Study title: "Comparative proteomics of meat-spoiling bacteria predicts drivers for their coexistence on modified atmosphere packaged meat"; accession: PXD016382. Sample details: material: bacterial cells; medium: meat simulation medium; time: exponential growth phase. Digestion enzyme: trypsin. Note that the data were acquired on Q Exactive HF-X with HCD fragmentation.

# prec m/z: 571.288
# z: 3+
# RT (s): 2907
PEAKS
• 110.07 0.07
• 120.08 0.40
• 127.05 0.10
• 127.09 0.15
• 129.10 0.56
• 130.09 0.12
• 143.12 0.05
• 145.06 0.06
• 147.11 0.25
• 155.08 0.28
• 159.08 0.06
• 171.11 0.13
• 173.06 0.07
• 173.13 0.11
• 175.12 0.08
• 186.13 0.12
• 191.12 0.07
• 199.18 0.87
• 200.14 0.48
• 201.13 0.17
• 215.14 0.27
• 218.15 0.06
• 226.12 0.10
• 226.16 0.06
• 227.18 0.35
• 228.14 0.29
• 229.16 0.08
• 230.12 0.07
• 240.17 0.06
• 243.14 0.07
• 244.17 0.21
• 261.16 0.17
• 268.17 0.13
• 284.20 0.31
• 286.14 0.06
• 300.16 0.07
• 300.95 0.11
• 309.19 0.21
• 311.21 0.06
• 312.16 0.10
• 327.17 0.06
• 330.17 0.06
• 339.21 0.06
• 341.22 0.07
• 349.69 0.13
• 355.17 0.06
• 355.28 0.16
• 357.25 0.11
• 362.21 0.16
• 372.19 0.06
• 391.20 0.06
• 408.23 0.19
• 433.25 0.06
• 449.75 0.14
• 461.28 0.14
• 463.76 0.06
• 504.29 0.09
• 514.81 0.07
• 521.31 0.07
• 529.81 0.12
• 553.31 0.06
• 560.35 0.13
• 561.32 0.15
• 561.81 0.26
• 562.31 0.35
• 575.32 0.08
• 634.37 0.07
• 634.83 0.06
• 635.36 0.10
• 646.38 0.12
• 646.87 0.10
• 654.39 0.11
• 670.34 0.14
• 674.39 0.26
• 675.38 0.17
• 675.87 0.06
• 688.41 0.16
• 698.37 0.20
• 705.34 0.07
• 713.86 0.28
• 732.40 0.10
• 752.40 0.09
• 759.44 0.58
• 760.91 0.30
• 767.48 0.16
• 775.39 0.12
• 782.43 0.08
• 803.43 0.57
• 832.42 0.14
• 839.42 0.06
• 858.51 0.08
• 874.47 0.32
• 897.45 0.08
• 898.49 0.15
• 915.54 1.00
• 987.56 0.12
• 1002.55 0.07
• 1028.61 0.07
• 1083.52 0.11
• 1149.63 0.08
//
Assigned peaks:
147.11 y1
261.16 y2
408.23 y3
521.31 y4
635.36 y5
782.43 y6
897.45 y7
1083.52 y9
634.83 y11++
670.34 y12++
713.86 y13++
173.06 b2
286.14 b3
129.10 y1-H2O
130.09 y1-NH3
391.20 y3-NH3
504.29 y4-NH3
705.34 y13-NH3++
355.17 b4-H2O
145.06 a2
120.08 immonium F
Leading candidate: GDLSAGKDADFNIFNK
Assignment confidence: 0.99
Formula: C75H114N20O26; Calculated mass: 1710.8213 Da; Bonds covered: 12 of 15
Likely also present: LLGVAQVVGSAK, charge 2, m/z 571.36; its peaks: y2 218.15, b2 227.18, b3 284.20, y4 362.21, y5 461.28, y6 560.35, y7 688.41, y8 759.44, y9 858.51, y10 915.54